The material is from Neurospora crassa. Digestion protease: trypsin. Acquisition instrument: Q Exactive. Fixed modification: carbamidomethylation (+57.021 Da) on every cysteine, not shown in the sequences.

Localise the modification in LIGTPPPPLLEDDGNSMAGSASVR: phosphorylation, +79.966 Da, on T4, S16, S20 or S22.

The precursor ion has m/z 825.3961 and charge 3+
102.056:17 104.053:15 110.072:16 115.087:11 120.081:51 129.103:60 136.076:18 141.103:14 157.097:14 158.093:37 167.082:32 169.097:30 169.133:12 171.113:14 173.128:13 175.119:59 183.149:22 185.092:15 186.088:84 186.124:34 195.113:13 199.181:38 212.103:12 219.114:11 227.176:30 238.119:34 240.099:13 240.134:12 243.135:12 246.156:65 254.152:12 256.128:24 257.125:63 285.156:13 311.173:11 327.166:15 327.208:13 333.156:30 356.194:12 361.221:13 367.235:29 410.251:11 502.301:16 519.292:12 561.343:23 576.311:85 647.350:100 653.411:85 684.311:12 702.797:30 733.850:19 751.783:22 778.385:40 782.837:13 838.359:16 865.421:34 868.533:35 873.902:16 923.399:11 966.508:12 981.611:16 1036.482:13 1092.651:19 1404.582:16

The peptide is LIGT[+79.9663]PPPPLLEDDGNSMAGSASVR, with the modification on T4. Evidence: y9 at 865.421 and b9 at 966.508. Fits T4. Does not fit S16. y6 at 576.311, y7 at 647.350 and y8 at 778.385 can be matched with the modification on T4, but not with it on S20. The evidence from y6 at 576.311, y7 at 647.350 and y8 at 778.385 fits T4 and not S22.

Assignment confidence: 99%
Fragment annotation: y7 at 647.35 | y6 at 576.31 | y1 at 175.12 | y8 at 778.39 | a2 at 199.18 | y1-NH3 at 158.09 | b9-H3PO4 at 868.53 | y9 at 865.42 | b2 at 227.18 | b4-H3PO4 at 367.24 | b6-H3PO4 at 561.34 | Imm-E at 102.06 | b10-H3PO4 at 981.61 | int PPPPL at 502.30 | Imm-M at 104.05 | y11 at 1036.48 | y3 at 361.22 | b9 at 966.51 | y5 at 519.29